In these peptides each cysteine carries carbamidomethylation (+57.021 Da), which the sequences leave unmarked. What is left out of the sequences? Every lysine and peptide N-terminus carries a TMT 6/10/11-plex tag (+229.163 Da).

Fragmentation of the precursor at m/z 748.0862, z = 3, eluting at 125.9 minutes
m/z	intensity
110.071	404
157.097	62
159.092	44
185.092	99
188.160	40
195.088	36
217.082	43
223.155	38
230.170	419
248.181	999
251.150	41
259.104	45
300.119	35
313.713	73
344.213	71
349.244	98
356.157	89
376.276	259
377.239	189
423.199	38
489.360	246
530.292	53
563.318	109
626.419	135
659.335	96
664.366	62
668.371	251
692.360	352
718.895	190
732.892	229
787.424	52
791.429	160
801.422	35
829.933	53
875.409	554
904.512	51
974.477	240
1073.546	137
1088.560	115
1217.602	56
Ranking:
1) NWETDVVLTDTLHLK | 99%
Modifications: only the fixed ones | Molecular formula: C96[13C]8H166N22[15N]2O30 | Theoretical neutral mass: 2241.2411 Da | Neutral mass: 2241.237 Da | Order taken from the database: T4-D5, L8-L12
Fragment matches:
b5 875.409
whole tag 230.170
H immonium 110.071
y1 376.276
y2 489.360
b6 974.477
b7 1073.546
y3 626.419
b3 659.335
y3++ 313.713
b1 344.213
b2 530.292
W immonium 159.092

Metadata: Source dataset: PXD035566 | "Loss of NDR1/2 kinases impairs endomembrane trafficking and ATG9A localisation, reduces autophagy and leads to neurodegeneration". Sampled organism(s): Mus musculus. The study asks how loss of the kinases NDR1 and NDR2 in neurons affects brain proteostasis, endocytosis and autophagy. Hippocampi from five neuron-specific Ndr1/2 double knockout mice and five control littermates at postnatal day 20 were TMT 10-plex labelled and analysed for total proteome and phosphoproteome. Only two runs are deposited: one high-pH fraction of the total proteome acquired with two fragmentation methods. The sample: strain: C57BL/6J background; material: hippocampus; time: postnatal day 20; extract: total proteome (phospho-enrichment flow-through), high-pH reversed-phase fraction; tmt mix: 5 control and 5 Ndr1/2 double knockout hippocampi; fraction: high-pH fraction 4. The digesting enzyme was trypsin. MS2 spectra: HCD, acquired on Orbitrap Eclipse.